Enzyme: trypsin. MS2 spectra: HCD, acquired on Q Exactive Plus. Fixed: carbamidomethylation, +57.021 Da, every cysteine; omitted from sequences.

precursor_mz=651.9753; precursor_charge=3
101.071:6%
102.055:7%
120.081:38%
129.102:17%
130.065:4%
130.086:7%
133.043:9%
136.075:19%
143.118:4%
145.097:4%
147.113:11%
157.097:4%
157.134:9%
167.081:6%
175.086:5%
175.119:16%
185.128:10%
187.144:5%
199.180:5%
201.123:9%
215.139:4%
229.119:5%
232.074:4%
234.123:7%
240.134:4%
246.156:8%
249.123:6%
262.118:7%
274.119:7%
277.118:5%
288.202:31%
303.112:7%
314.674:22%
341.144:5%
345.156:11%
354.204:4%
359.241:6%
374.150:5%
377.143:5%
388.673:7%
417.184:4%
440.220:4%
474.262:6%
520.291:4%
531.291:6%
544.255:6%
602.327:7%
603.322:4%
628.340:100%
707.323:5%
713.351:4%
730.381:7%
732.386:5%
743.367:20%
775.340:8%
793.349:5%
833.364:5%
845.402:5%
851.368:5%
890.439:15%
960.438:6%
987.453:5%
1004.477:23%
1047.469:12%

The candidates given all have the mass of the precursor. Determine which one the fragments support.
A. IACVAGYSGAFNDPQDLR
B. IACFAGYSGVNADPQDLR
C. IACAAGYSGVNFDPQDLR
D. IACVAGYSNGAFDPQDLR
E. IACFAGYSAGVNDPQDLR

Choice C, IACAAGYSGVNFDPQDLR.

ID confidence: 99%
Annotated peaks: y1 at 175.119; y2 at 288.202; y4 at 531.291; y5 at 628.340; y5²⁺ at 314.674; y6 at 743.367; y7 at 890.439; y8 at 1004.477; b2 at 185.128; b3 at 345.156; b6 at 544.255; b7 at 707.323; b9 at 851.368; y8-NH3 at 987.453; b9-H2O at 833.364; a2 at 157.134; int GV-CO at 129.102; int GV at 157.097; int DL-CO at 201.123; int DL at 229.119; int AC at 232.074; int NF-CO at 234.123; int NF at 262.118; int ACA at 303.112; int DPQ at 341.144; int ACAA at 374.150; int NFD at 377.143; immonium Q at 101.071; immonium F at 120.081; immonium C(cam) at 133.043; immonium Y at 136.075